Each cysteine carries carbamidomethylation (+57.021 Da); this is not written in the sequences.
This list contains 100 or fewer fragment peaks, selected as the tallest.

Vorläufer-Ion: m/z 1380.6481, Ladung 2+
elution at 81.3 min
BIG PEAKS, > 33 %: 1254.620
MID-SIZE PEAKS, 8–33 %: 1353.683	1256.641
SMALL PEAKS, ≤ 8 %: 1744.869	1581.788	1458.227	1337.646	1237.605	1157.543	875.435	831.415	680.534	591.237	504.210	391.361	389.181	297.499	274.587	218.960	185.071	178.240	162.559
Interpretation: VYSPYQDYYEVVPPNAHEATYVR (strong)
Theoretical neutral mass: 2759.2867 Da
Precursor mass error: -1.8 ppm
Backbone bonds with an ion: 6 of 22
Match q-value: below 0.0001
Source protein: Pleckstrin homology domain-containing family B member 1 (PLEKHB1, Q9UF11)
Location: 168-190
Species: Homo sapiens
Measured neutral mass: 2759.282 Da
Explained peaks: 875.44 -> y7; 1254.62 -> y11; 1353.68 -> y12 +V; 1581.79 -> y14 +EV; 1744.87 -> y15 +Y; 1157.54 -> y19++; 1237.61 -> y11-NH3; 389.18 -> int. PYQ; 504.21 -> int. PYQD

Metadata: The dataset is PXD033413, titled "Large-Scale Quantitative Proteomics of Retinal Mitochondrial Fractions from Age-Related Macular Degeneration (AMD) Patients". Sample: Homo sapiens. Sample details: material: retinal pigment epithelium, organelle-enriched fraction; clinical group: early AMD (Minnesota Grading System stage 2). The peptides come from proteins digested with trypsin. The mass spectrometer was Orbitrap Fusion Lumos.